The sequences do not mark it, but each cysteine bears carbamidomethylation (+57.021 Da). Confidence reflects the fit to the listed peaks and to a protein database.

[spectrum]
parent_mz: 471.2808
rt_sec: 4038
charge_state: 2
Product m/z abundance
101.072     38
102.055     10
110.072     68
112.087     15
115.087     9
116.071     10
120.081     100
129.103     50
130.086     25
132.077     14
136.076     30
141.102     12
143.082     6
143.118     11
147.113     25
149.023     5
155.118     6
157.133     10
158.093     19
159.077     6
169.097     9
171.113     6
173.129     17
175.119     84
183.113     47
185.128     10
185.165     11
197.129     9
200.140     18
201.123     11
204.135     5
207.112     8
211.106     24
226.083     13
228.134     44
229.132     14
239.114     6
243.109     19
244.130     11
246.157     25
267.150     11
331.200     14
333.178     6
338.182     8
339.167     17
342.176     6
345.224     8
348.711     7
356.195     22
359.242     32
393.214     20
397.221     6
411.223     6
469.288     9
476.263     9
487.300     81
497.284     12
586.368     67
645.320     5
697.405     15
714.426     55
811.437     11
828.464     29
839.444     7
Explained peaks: {"immonium Q": 101.072, "immonium R-NH3": 112.087, "internal LA-CO": 157.133, "y1-NH3": 158.093, "y1": 175.119, "internal LA": 185.128, "a2": 200.140, "b2-NH3": 211.106, "b2": 228.134, "y2-NH3": 229.132, "internal NQ": 243.109, "y2": 246.157, "b3-H2O": 338.182, "b3-NH3": 339.167, "internal NQV": 342.176, "b3": 356.195, "y3": 359.242, "y4-H2O": 469.288, "y4": 487.300, "y5": 586.368, "y6-NH3": 697.405, "y6": 714.426, "y7-NH3": 811.437, "y7": 828.464}
Peptide call: LNQVQLAR
Confidence in the match: 99%
Elemental formula: C40H72N14O12 | Explained intensity: 51% | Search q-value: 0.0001 | Source protein: tRNA-specific 2-thiouridylase MnmA (mnmA, Q7U387) | Residues: 164-171 | Measured neutral mass: 940.547 Da

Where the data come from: The sample comes from Bordetella bronchiseptica. The study examines how Bordetella species cope with copper excess. Bacteria grown in Stainer-Scholte medium with or without 2 mM CuSO4 were analysed by shotgun proteomics of soluble and insoluble fractions to find copper-induced proteins. Experimental condition: material: cells; medium: Stainer-Scholte medium. Cleaved with trypsin. Recorded on Q Exactive.